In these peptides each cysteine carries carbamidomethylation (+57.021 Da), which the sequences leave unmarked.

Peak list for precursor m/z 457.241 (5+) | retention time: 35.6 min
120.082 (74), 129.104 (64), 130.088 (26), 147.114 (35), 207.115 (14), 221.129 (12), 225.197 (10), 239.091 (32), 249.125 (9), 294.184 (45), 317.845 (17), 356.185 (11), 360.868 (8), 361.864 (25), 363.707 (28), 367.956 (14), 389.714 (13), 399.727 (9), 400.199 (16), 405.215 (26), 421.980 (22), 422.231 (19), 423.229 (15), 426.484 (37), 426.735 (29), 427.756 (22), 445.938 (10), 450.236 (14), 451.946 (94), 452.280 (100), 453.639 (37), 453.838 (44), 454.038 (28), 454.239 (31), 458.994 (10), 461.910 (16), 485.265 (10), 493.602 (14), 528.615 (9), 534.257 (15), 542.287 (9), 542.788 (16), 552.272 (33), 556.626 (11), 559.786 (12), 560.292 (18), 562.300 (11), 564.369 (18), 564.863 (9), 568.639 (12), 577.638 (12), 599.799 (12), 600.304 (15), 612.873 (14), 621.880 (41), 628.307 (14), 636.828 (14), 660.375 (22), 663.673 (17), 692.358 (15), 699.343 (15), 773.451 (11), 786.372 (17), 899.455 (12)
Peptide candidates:
1. ILRRADKN[+0.9840]DDGKLSFEEFK | 0.80
2. ILRRADKNDDGKLSFEEFK isolated at M+1 | 0.10
Identified fragments, assuming the first:
- 147.114: y1
- 294.184: y2
- 423.229: y3
- 552.272: y4
- 699.343: y5
- 786.372: y6
- 899.455: y7
- 450.236: y7(2+)
- 542.788: y9(2+)
- 600.304: y10(2+)
- 361.864: b9(3+)
- 692.358: b12(2+)
- 461.910: b12(3+)
- 528.615: b14(3+)
- 577.638: b15(3+)
- 663.673: b17(3+)
- 129.104: y1-H2O
- 130.088: y1-NH3
- 405.215: y3-H2O
- 534.257: y4-H2O
- 453.639: p-H2O(5+)
- 453.838: p-NH3(5+)
- 120.082: immonium F
- 454.038: p-NH3(5+)+i
- 454.239: p-NH3(5+)+2i

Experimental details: Origin (species): Homo sapiens. Spectra were acquired by HCD fragmentation.